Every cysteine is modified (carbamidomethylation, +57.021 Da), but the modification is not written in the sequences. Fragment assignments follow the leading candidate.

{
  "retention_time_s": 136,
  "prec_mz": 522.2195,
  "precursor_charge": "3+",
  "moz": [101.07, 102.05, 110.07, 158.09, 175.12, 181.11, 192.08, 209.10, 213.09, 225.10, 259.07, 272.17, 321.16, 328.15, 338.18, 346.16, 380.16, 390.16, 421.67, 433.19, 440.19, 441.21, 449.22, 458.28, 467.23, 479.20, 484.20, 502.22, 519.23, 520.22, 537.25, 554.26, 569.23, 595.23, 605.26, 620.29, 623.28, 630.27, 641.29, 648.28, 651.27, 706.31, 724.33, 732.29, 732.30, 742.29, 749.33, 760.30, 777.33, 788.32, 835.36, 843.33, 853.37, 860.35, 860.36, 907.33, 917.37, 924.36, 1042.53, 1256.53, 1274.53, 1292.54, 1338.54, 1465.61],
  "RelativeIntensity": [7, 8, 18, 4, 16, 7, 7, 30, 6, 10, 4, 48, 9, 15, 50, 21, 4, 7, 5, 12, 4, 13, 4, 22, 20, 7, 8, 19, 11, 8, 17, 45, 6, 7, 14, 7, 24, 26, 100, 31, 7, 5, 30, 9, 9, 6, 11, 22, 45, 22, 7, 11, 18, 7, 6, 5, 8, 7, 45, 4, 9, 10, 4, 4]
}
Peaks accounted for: y1 +R at 175.12, y2 +Y at 338.18, y3 +E at 467.23, y4 +S at 554.26, y5 +S at 641.29, y6 +M[Oxidation] at 788.32, y7 +E at 917.37, b2 +AH at 209.10, b3 +H at 346.16, b4 +S at 433.19, b5 +S at 520.22, b6 +Q at 648.28, b7 +E at 777.33, b8 +M[Oxidation] at 924.36, y1-NH3 at 158.09, y2-NH3 at 321.16, y3-H2O at 449.22, y5-H2O at 623.28, y6-CH4SO at 724.33, y7-CH4SO at 853.37, y11-CH4SO at 1292.54, y11-H2O at 1338.54, b3-H2O at 328.15, b5-H2O at 502.22, b6-H2O at 630.27, b7-NH3 at 760.30, b7-H2O^2+ at 380.16, b8-CH4SO at 860.36, b8-NH3 at 907.33, a2 at 181.11, a6 at 620.29, a7 at 749.33, int(HS) at 225.10, int(HSSQ) at 440.19, imm. Q at 101.07, imm. E at 102.05, imm. H at 110.07
Match: AHHSSQEM[Oxidation]SSEYR
P(correct): 99%
Mods: oxidation on M8 | Monoisotopic mass: 1563.6372 Da | Error: -0.4 ppm | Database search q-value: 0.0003 | Measured neutral mass: 1563.637 Da | Stretches of unproven order: A1-H2

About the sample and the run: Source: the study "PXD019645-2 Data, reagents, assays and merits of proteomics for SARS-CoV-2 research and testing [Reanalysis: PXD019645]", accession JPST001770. The proteins had been digested by trypsin. Acquisition instrument: Orbitrap Fusion Lumos.